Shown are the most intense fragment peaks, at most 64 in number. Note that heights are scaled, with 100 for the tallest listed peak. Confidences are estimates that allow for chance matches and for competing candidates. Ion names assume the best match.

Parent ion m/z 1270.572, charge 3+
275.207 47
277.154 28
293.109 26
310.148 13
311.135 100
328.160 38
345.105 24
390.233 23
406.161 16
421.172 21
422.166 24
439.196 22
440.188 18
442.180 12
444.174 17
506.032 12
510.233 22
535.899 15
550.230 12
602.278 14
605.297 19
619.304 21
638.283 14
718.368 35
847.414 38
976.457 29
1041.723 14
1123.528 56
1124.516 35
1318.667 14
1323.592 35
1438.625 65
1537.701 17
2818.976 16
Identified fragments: y2 +KK at 275.21, y3 +D at 390.23, y5 +ND at 619.30, y6 +V at 718.37, y7 +E at 847.41, y8 +E at 976.46, y9 +F at 1123.53, y11 +AE at 1323.59, y12 +D at 1438.63, y13 +V at 1537.70, b2 +LY at 277.15, b5 +EQA at 605.30, y5-NH3 at 602.28, int. QAQ at 328.16, int. NDD at 345.11, int. EFE at 406.16, int. YEQ at 421.17, int. NDDV at 444.17
Peptide candidates: {"LYEQAQQAQQAGEQGAQNDDVVDAEFEEVNDDKK": 0.90}
Mods: none
Molecular formula: C158H241N45O65
Bond coverage: 12 of 33
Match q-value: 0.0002
Protein: Chaperone protein DnaK (dnaK, P05646)
Taxon: Priestia megaterium
Neutral mass: 3808.694 Da
Stretches of unproven order: L1-Y2, E3-A5, Q6-V21, A24-E25, N30-D31

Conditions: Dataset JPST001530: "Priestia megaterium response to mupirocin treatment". Sample source (organism): Priestia megaterium NBRC 15308 = ATCC 14581. Conditions of this sample: strain: NBRC 15308 (ATCC 14581). Peptides were produced with trypsin as the protease. Source instrument: Q Exactive.